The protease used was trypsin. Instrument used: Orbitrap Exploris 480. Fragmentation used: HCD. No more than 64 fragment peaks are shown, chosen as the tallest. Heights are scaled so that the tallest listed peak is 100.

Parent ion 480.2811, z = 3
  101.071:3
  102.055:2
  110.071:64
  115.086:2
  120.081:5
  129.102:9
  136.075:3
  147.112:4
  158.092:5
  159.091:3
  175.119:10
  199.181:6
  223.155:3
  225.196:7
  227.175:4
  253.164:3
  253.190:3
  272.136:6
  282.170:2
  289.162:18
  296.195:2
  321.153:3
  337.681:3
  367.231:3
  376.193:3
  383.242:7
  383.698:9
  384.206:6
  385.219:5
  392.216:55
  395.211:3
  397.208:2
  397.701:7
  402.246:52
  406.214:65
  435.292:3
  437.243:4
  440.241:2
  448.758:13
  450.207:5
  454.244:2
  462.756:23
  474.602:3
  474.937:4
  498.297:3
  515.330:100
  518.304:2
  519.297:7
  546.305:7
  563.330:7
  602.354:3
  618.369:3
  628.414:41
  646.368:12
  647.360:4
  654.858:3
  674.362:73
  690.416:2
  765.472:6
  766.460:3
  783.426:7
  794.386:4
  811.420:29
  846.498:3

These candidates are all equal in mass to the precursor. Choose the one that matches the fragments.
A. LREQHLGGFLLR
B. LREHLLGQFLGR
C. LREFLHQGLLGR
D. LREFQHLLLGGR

Answer: D (LREFQHLLLGGR). Matching b and y ions: 1 for A, 1 for B, 4 for C and 14 for D.

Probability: 99%
Annotation: 101.071: imm(Q) | 102.055: imm(E) | 110.071: imm(H) | 120.081: imm(F) | 158.092: y1-NH3 | 175.119: y1 | 199.181: int LL-CO | 227.175: int LL | 253.164: b2-NH3 | 272.136: y3-NH3 | 289.162: y3 | 337.681: b5(2+) | 383.242: y7(2+) | 385.219: y4-NH3 | 397.208: b6-H2O(2+) | 397.701: b6-NH3(2+) | 402.246: y4 | 406.214: b6(2+) | 454.244: b7-NH3(2+) | 462.756: b7(2+) | 474.602: p-NH3(3+) | 474.937: p-NH3(3+) 13C | 515.330: y5 | 518.304: a4 | 519.297: b8(2+) | 546.305: b4 | 628.414: y6 | 646.368: a5 | 654.858: y11-NH3(2+) | 674.362: b5 | 765.472: y7 | 783.426: a6 | 811.420: b6